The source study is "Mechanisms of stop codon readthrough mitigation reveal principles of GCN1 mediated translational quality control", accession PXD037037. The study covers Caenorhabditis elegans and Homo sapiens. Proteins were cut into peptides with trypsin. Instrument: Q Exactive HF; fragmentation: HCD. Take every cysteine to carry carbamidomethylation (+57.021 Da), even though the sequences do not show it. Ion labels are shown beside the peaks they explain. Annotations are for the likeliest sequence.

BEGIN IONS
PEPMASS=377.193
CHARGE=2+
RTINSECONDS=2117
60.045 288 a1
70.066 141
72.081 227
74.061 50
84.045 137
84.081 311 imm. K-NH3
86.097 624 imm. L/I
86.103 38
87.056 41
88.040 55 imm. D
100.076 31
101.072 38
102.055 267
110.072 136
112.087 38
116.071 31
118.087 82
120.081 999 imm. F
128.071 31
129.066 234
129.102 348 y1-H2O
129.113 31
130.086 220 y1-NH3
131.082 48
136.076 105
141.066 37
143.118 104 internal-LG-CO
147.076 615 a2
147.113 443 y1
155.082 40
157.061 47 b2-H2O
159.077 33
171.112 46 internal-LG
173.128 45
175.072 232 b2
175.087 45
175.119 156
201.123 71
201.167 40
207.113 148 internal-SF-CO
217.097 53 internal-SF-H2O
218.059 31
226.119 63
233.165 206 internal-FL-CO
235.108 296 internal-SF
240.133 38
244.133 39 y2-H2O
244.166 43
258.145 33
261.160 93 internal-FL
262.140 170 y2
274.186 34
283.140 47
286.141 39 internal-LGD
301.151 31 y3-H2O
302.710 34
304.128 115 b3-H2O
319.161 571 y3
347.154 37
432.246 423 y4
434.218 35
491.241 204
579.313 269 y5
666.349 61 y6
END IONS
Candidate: SSFLGDK (prob. 0.99)
Monoisotopic mass: 752.3705 Da
Intensity explained: 71%
Backbone bonds with an ion: 6 of 6
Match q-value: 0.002
From protein: HIG1 domain-containing protein (CELE_M05D6.5, Q21524)
Species: Caenorhabditis elegans
Observed mass: 752.371 Da